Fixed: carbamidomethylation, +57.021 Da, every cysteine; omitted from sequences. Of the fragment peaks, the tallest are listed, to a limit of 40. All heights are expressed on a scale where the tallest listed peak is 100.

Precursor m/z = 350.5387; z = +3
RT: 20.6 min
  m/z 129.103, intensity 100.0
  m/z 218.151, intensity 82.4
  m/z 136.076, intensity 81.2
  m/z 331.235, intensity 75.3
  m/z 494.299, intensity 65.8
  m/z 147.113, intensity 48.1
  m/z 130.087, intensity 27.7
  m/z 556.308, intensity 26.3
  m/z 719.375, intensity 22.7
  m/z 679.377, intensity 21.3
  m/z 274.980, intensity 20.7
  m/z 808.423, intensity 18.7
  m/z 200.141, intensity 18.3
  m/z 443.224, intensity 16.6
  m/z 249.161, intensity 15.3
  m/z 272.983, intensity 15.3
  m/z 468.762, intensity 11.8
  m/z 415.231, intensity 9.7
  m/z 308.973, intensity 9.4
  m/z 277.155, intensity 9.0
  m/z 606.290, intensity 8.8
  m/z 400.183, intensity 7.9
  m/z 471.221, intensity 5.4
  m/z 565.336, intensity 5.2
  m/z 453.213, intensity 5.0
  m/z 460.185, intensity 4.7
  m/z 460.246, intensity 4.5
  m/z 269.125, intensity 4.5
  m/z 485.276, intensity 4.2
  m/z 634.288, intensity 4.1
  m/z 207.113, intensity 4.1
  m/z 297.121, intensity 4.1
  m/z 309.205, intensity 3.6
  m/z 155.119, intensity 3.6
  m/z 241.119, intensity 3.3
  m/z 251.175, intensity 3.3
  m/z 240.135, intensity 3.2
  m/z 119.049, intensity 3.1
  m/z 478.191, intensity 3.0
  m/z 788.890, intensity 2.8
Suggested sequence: IKEGGAYIAK (firm)
Modifications: none
Molecular formula: C48H80N12O14
Precursor error: +2.4 ppm
Explained intensity: 81%
Backbone bonds with an ion: 8 of 9
Protein match: Terminal nucleotidyltransferase 4A (TENT4A, Q5XG87)
Species: Homo sapiens
Order taken from the database: none
Annotated peaks: 129.10 y1-H2O; 130.09 y1-NH3; 136.08 imm Y; 147.11 y1; 200.14 y2-H2O; 218.15 y2; 249.16 int. YI-CO; 277.16 int. YI; 331.24 y3; 460.25 y9-NH3++; 468.76 y9++; 485.28 b5; 494.30 y4; 556.31 b6; 565.34 y5; 679.38 y7; 719.38 b7; 808.42 y8

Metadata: The sample is from Homo sapiens. The protease used was trypsin. The fragmentation method was HCD.